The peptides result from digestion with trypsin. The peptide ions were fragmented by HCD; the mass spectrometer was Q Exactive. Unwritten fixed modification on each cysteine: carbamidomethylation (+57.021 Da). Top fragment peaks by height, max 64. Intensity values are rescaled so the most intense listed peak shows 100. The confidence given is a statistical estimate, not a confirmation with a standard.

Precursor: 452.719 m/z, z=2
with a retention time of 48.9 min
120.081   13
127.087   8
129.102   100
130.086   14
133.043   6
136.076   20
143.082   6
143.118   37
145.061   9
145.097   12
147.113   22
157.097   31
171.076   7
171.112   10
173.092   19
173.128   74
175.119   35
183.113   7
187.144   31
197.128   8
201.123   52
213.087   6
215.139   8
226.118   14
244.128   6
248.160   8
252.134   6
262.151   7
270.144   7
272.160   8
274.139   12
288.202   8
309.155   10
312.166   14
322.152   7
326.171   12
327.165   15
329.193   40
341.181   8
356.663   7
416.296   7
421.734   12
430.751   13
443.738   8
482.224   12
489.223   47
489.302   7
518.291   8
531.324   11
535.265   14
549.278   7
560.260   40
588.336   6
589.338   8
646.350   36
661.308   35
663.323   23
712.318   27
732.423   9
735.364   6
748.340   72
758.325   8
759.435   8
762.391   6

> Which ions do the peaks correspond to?
175.119 = y1 +R, 329.193 = y3 +PG, 489.223 = y4 +C, 560.260 = y5 +A, 661.308 = y6 +T, 748.340 = y7 +S, 157.097 = b1 +[Carbamyl]-L, 244.128 = b2 +S, 312.166 = y3-NH3, 322.152 = y6-H2O^2, 226.118 = b2-H2O, 327.165 = b3-H2O, 129.102 = a1, 145.097 = int(TA-CO), 173.092 = int(TA), 133.043 = imm(C(cam))

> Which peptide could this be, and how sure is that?
[Carbamyl]-LSTACPGR
Match confidence: 90%

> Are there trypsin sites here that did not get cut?
Missed cleavages: none.